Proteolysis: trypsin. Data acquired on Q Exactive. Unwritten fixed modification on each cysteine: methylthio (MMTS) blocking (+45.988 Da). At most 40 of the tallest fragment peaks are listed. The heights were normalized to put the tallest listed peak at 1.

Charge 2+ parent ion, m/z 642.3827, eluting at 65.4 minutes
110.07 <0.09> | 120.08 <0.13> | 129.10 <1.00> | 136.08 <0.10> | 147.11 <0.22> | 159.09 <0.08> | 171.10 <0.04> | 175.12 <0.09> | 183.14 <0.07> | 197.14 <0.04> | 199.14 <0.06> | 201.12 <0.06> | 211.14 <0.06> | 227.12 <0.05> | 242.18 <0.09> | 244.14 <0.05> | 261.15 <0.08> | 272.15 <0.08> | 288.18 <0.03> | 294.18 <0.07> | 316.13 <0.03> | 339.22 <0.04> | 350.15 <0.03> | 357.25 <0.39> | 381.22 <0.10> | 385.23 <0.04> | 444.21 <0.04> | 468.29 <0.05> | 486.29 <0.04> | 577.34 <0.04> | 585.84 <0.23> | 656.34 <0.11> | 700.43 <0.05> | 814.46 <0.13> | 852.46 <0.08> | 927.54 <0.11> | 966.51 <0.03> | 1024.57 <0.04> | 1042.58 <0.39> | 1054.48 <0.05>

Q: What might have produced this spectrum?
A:
1. IKDINTLEPLK, probability 99%

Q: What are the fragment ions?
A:
  129.10 y(1)-H2O
  147.11 y(1)
  357.25 y(3)
  444.21 int DINT
  468.29 y(4)-H2O
  486.29 y(4)
  585.84 y(10) 2+
  700.43 y(6)
  1024.57 b(9)
  1042.58 y(9)

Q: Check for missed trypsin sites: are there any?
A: Missed cleavages: 1; C-terminal to K2.

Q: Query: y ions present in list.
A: y1, y3, y4, y6, y9 and y10.

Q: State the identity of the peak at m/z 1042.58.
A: At m/z 1042.58: y(9), corresponding to the last 9 residues (DINTLEPLK), charge 1+.